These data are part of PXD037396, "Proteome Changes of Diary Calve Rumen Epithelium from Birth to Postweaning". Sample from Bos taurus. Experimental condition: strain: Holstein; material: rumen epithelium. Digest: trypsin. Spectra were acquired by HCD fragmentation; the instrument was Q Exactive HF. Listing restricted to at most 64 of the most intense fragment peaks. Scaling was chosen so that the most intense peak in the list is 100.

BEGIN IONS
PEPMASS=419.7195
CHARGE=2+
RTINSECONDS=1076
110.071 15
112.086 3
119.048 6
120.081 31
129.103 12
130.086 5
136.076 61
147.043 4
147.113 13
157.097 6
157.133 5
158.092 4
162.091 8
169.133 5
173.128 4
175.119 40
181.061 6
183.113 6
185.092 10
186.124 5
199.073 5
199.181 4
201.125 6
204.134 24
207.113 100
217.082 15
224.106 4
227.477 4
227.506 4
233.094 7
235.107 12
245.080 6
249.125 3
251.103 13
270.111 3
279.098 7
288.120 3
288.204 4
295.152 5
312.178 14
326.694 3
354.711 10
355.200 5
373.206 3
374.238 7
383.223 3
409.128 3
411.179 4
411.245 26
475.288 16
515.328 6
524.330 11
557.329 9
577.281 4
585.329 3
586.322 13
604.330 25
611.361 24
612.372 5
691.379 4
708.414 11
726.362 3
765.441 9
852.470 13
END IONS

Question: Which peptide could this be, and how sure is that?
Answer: SFETGIGK 99%

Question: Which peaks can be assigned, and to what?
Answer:
ion	m/z
immonium F	120.08
y1-18	129.10
y1-17	130.09
y1	147.11
y2-18	186.12
y2	204.13
a2	207.11
b2	235.11
internal-ETG-18	270.11
internal-ETG	288.12
y4	374.24
y5	475.29
y6-18	586.32
y6	604.33

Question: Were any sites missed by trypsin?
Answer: No missed sites.